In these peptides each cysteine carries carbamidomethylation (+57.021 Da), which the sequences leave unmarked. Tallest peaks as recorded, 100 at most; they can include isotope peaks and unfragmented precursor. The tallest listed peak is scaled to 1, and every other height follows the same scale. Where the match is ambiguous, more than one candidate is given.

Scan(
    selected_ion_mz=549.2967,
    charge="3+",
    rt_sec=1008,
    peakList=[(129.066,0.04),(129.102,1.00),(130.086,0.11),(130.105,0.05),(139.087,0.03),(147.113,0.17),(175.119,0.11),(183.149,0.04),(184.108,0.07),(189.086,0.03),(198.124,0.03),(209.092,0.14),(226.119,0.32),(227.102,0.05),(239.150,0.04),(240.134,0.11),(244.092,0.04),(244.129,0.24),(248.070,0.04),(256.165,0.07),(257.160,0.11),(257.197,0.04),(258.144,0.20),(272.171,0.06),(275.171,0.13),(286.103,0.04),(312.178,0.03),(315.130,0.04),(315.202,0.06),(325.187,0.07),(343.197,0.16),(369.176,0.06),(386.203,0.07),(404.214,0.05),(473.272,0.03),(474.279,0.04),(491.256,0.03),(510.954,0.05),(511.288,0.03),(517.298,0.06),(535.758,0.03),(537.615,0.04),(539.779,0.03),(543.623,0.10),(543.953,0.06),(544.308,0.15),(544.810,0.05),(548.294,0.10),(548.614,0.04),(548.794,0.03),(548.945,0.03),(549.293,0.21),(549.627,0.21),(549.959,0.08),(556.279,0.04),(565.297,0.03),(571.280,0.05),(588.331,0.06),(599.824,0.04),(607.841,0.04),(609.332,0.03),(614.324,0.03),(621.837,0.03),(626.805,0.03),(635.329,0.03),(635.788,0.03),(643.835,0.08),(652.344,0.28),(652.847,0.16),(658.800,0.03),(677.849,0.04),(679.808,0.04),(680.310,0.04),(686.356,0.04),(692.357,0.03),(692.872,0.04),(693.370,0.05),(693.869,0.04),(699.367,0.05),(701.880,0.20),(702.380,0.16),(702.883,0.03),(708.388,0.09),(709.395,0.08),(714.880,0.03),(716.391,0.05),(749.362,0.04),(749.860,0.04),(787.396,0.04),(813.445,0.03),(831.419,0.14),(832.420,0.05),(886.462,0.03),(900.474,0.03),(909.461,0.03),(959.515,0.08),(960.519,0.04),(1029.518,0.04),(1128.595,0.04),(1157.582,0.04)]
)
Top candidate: DKVSEKKDQALEQK
Probability: 0.99
Mods: none
Molecular formula: C69H120N20O26
Matched intensity: 71%
Residues whose order the peaks leave open: S4-E5
Ions assigned: 129.102 = y1-H2O | 130.086 = y1-NH3 | 130.105 = y1-H2O isotope | 147.113 = y1 | 226.119 = b2-H2O | 227.102 = b2-NH3 | 244.092 = DQ internal | 244.129 = b2 | 257.160 = y2-H2O | 257.197 = KK internal | 258.144 = y2-NH3 | 275.171 = y2 | 315.130 = DQA internal | 315.202 = a3 | 325.187 = b3-H2O | 343.197 = b3 | 386.203 = y3-H2O | 404.214 = y3 | 473.272 = SEKK internal | 510.954 = y13+++ | 511.288 = y13+++ isotope | 517.298 = y4 | 543.623 = p-NH3+++ | 543.953 = p-NH3+++ isotope | 544.308 = y9++ | 544.810 = y9++ isotope | 549.293 = p+++ | 549.627 = p+++ isotope | 549.959 = p+++ 2nd isotope | 565.297 = b10++ | 588.331 = y5 | 599.824 = y10-H2O++ | 621.837 = b11++ | 643.835 = y11-NH3++ | 652.344 = y11++ | 652.847 = y11++ isotope | 677.849 = b12-NH3++ | 686.356 = b12++ | 692.872 = y12-H2O++ | 693.370 = y12-NH3++ | 693.869 = y12-NH3++ isotope | 699.367 = y6-NH3 | 701.880 = y12++ | 702.380 = y12++ isotope | 702.883 = y12++ 2nd isotope | 716.391 = y6 | 831.419 = y7 | 832.420 = y7 isotope | 959.515 = y8 | 960.519 = y8 isotope

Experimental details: The origin of the sample is Homo sapiens. The sample: clinical group: histologically normal; time: adult; material: frontal cortex; extract: basic reversed-phase peptide fractionation; method: basic reversed-phase fractionation, LTQ Orbitrap Elite; fraction: 03. enzyme=trypsin. Fragmentation technique: HCD.